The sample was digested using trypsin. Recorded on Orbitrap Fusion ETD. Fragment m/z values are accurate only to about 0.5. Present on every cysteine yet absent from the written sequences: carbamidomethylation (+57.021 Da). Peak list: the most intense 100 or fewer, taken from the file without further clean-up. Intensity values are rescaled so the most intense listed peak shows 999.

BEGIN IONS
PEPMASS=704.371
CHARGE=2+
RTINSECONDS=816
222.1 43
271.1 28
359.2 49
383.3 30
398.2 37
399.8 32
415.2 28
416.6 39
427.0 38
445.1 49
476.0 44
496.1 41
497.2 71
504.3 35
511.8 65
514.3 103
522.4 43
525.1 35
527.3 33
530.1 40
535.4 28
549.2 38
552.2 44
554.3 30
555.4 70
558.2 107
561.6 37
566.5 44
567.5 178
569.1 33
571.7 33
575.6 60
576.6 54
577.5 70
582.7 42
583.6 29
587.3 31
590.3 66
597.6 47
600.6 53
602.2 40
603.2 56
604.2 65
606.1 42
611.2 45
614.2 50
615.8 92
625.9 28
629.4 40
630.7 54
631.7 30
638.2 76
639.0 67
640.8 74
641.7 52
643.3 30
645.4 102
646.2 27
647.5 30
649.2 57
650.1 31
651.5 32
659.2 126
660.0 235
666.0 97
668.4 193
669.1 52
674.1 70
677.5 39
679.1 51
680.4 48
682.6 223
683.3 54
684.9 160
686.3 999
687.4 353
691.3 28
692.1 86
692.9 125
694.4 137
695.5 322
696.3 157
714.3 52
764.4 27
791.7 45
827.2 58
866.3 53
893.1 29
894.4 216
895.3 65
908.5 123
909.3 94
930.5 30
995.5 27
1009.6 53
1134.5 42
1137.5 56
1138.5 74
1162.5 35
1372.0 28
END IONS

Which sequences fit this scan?
NRKDAEATYLAR
Conf.: confident, 99%
Close rivals: none close

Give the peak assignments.
686.3 a6, 695.5 parent-H2O++, 894.4 y8, 567.5 b5-H2O, 694.4 y6, 514.3 b4, 497.2 b4-NH3, 895.3 y8 13C, 1009.6 y9, 714.3 b6, 359.2 y3, 522.4 y4, 677.5 y6-NH3, 1162.5 b10, 504.3 y4-H2O, 271.1 b2

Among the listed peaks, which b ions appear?
b2, b4, b6 and b10.